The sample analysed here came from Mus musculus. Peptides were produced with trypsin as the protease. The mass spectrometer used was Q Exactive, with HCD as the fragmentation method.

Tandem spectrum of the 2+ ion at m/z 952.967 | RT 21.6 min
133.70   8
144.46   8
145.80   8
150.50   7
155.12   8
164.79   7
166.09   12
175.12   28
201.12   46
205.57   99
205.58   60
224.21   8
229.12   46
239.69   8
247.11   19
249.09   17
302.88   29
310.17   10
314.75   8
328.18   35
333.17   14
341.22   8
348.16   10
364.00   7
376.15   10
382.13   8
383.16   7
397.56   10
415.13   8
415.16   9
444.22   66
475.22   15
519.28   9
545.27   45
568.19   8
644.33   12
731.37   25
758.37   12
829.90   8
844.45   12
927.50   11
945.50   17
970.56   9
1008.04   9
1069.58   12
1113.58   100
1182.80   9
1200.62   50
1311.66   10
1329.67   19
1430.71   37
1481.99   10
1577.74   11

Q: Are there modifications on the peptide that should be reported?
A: Yes, this peptide has oxidation on M4 and deamidation on Q6.

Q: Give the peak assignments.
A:
1113.58,y11
444.22,y4
1200.62,y12
229.12,b2
201.12,a2
545.27,y5
1430.71,y14
328.18,b3
175.12,y1
731.37,y7
1329.67,y13
247.11,VM[Oxidation] internal
249.09,M[Oxidation]T internal
945.50,y9
475.22,b4
844.45,y8
644.33,y6
1577.74,y15
1311.66,y13-H2O
310.17,b3-H2O
348.16,VM[Oxidation]T internal
829.90,y16-H2O 2+

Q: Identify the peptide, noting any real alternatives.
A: DIVM[Oxidation]TQ[Deamidated]SPATLSVTPGDR [high]